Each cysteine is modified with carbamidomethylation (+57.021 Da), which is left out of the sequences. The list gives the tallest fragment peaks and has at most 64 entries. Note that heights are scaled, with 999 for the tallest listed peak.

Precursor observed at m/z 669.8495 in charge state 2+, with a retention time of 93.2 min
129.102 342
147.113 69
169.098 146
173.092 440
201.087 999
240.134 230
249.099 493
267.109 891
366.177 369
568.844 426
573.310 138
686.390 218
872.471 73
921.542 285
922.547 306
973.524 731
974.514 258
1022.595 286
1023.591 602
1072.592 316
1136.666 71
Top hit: EHVTWLQAQAR
Reliability: 0.99
Calculated monoisotopic mass: 1337.6840 Da
Intensity explained: 42%
Bond coverage: 5 of 10
Protein match: AraC-family transcriptional regulator (gbdR, Q88R36)
Protein positions: 101-111
Precursor neutral mass: 1337.684 Da
Annotated peaks: 249.10 b(2)-H2O; 267.11 b(2); 366.18 b(3); 573.31 y(5); 686.39 y(6); 872.47 y(7); 973.52 y(8); 1072.59 y(9)

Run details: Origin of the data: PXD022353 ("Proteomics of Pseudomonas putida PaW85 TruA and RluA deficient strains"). The sample under study is from Pseudomonas putida KT2440. Sample details: strain: PaW85 (KT2440 isogenic); material: whole cells; genotype: rluA deletion; medium: M9 glucose + casamino acids; time: mid-log phase. Proteins were proteolysed with trypsin. Instrument used: LTQ Orbitrap XL.